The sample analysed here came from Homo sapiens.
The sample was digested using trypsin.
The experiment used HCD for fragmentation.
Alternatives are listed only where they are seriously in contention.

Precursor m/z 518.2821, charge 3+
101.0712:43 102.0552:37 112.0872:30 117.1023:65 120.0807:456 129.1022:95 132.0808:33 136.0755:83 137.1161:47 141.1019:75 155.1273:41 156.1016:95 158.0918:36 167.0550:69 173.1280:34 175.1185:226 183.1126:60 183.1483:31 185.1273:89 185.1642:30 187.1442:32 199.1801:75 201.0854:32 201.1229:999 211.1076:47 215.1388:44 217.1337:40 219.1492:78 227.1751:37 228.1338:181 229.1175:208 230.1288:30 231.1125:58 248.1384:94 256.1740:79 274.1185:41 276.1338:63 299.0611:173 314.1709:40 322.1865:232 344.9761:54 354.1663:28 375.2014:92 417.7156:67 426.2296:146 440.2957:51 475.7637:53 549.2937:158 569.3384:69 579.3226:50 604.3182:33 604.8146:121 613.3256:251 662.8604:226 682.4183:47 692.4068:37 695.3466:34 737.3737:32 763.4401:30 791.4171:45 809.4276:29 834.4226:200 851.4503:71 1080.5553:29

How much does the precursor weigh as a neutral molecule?
With 1.00728 as the proton mass, (m/z − 1.00728) × 3 = 1551.824 Da.

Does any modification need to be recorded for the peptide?
No reportable modification.

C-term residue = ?
Residue: arginine (R).

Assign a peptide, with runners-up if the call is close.
* DIVQFVPFREFR [99%]

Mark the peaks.
201.12 (a2), 120.08 (Imm-F), 613.33 (y9 2+), 322.19 (y2), 662.86 (y10 2+), 175.12 (y1), 229.12 (b2), 834.42 (y6-NH3), 228.13 (VQ internal), 549.29 (y8 2+), 426.23 (y6 2+), 604.81 (y9-NH3 2+), 248.14 (QF-CO internal), 375.20 (VQF internal), 851.45 (y6), 417.72 (y6-NH3 2+), 276.13 (QF internal), 475.76 (y7 2+), 211.11 (b2-H2O), 101.07 (Imm-Q), 102.06 (Imm-E), 158.09 (y1-NH3), 604.32 (y9-H2O 2+), 737.37 (y5-NH3), 112.09 (Imm-R-NH3), 1080.56 (y8-NH3)

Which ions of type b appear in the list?
b2.

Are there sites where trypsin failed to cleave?
Yes: after R9 (1 in all).

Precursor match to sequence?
+3.0 ppm, based on a calculated m/z of 518.2805.

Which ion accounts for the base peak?
m/z 201.1229 is identified as a2, representing the first 2 residues (DI), charge 1+, minus CO.